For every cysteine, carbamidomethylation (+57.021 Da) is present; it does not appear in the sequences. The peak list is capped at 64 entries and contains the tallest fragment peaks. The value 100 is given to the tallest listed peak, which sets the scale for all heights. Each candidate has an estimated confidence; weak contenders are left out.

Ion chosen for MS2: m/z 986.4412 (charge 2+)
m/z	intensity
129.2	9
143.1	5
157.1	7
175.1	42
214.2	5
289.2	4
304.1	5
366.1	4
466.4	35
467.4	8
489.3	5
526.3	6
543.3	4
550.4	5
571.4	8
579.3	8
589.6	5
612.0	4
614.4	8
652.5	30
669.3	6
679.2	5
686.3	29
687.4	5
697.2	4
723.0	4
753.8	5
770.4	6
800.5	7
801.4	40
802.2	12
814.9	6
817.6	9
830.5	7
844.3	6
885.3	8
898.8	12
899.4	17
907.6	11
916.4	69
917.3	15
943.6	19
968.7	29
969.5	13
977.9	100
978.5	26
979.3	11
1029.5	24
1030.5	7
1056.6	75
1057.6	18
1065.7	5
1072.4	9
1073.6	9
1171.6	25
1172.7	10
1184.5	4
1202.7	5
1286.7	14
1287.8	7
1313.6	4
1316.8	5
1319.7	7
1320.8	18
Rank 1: RGGGGGEDDDLPGASAAGQER
ID confidence: confident
PTMs: none; Elemental formula: C76H122N28O34; Calculated mass: 1970.8678 Da; Error: +0.0 ppm; Explained intensity: 61%; Protein's organism: Mycolicibacterium smegmatis; Order taken from the database: R1-G2, G3-E7, P12-A17, G18-Q19
Assignments:
129.2	9	a1
143.1	5	?
157.1	7	y1-H2O
175.1	42	y1
214.2	5	b2
289.2	4	?
304.1	5	y2
366.1	4	?
466.4	35	?
467.4	8	?
489.3	5	y4
526.3	6	?
543.3	4	?
550.4	5	?
571.4	8	b7
579.3	8	?
589.6	5	?
612.0	4	?
614.4	8	y6-NH3
652.5	30	?
669.3	6	b8-NH3
679.2	5	?
686.3	29	b8
687.4	5	b8 isotope
697.2	4	?
723.0	4	?
753.8	5	?
770.4	6	?
800.5	7	?
801.4	40	b9
802.2	12	b9 isotope
814.9	6	?
817.6	9	?
830.5	7	?
844.3	6	?
885.3	8	?
898.8	12	?
899.4	17	?
907.6	11	?
916.4	69	b10
917.3	15	b10 isotope
943.6	19	y10
968.7	29	?
969.5	13	?
977.9	100	precursor-H2O^2
978.5	26	?
979.3	11	?
1029.5	24	b11
1030.5	7	b11 isotope
1056.6	75	y11
1057.6	18	y11 isotope
1065.7	5	?
1072.4	9	?
1073.6	9	?
1171.6	25	y12
1172.7	10	y12 isotope
1184.5	4	?
1202.7	5	?
1286.7	14	y13
1287.8	7	y13 isotope
1313.6	4	a15
1316.8	5	?
1319.7	7	?
1320.8	18	?

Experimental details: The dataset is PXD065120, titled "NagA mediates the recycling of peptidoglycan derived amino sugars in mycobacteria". The specimen is from Mycolicibacterium smegmatis. Experimental condition: material: whole cells; medium: Middlebrook 7H9; time: mid-exponential phase (OD600 0.8); genotype: wild type. Protease: trypsin. These spectra were measured on Orbitrap Fusion. Fragment masses are of low resolution, good to about 0.5 m/z.